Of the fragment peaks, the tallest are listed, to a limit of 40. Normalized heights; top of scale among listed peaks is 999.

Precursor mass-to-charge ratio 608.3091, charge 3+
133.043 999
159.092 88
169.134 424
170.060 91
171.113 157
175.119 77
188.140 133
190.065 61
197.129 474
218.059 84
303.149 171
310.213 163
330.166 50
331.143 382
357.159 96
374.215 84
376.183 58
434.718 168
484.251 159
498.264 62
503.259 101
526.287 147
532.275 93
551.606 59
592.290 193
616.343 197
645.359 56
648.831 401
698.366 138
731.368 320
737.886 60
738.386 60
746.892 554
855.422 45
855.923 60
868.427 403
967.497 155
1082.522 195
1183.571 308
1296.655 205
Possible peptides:
1) IGC[+57.0215]PVLTDVHDIEQAR (secure, 99%)
PTMs: carbamidomethylation on C3 | Monoisotopic mass: 1821.9043 Da | Mass error: +0.6 ppm | Cleavages seen: 14 of 15 | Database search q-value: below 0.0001 | Protein: 2-dehydro-3-deoxyphosphooctonate aldolase (kdsA, A1B1E4) | Residues: 86-101 | Residues whose order the peaks leave open: Q14-A15
Assigned peaks:
imm(C(cam))	133.04
PV-CO internal	169.13
b_2	171.11
y_1	175.12
GC[+57.0215]-CO internal	190.07
PV internal	197.13
GC[+57.0215] internal	218.06
a_3	303.15
PVL internal	310.21
LTD internal	330.17
b_3	331.14
C[+57.0215]PV internal	357.16
y_3	374.22
y_7(2+)	434.72
y_8(2+)	484.25
y_13(3+)	498.26
y_4	503.26
PVLTD internal	526.29
y_14(3+)	551.61
y_10(2+)	592.29
y_5	616.34
y_11(2+)	648.83
y_12(2+)	698.37
y_6	731.37
y_13-H2O(2+)	737.89
y_13-H2O(2+) M+1	738.39
y_13(2+)	746.89
y_15(2+)	855.42
y_15(2+) M+1	855.92
y_7	868.43
y_8	967.50
y_9	1082.52
y_10	1183.57
y_11	1296.66

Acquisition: Taxonomy: Paracoccus denitrificans PD1222. Sample details: strain: PD1222; material: cells; time: mid-exponential phase; extract: SDS lysate, tryptic peptides (SP3). Digestion enzyme: trypsin. Measurements were performed with Q Exactive as the instrument.